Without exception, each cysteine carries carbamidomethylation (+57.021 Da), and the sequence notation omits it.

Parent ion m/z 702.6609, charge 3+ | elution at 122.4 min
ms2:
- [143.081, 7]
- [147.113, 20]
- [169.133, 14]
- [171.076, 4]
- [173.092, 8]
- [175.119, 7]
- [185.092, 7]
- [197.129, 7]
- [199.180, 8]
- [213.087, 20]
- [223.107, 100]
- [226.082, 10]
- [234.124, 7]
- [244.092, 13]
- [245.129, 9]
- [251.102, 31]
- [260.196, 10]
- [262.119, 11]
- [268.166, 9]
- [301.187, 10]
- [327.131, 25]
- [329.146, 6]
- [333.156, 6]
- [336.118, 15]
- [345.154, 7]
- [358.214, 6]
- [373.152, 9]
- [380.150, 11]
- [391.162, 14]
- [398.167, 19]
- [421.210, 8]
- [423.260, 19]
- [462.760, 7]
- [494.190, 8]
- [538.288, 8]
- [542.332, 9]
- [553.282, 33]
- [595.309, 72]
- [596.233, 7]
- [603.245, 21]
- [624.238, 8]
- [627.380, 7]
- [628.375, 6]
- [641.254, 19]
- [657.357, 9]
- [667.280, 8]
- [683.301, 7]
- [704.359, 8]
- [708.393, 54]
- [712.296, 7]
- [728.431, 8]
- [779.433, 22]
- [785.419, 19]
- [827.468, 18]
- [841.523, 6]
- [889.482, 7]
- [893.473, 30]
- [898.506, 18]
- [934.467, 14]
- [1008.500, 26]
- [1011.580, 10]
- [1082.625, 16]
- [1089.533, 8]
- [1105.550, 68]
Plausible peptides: {"SYENFATSTPDNAIGDYLK": 0.99}
PTMs: none; Monoisotopic mass: 2104.9589 Da; Explained intensity: 69%; Cleavages seen: 15 of 18; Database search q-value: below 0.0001; Taxon: Bdellovibrio bacteriovorus; Observed mass: 2104.961 Da; Order taken from the database: S1-Y2, T7-T9
Peak assignments: 147.113 [y1]; 173.092 [internal AT]; 185.092 [internal PD-CO]; 213.087 [internal PD]; 223.107 [a2]; 226.082 [internal EN-H2O]; 234.124 [internal NF-CO]; 244.092 [internal EN]; 251.102 [b2]; 260.196 [y2]; 262.119 [internal NF]; 327.131 [internal PDN]; 333.156 [internal NFA]; 336.118 [internal GDY]; 373.152 [internal ENF-H2O]; 380.150 [b3]; 391.162 [internal ENF]; 398.167 [internal PDNA]; 423.260 [y3]; 494.190 [b4]; 538.288 [y4]; 553.282 [y10(2+)]; 595.309 [y5]; 624.238 [b5-NH3]; 641.254 [b5]; 708.393 [y6]; 712.296 [b6]; 779.433 [y7]; 893.473 [y8]; 1008.500 [y9]; 1105.550 [y10]

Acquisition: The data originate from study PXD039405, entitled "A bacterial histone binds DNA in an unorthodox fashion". Conditions of this sample: organism: Bdellovibrio bacteriovorus; material: cells; extract: whole cell extract; method: Q Exactive, HCD, 120 min gradient. Digestion was done with trypsin. Method used for fragmentation: HCD.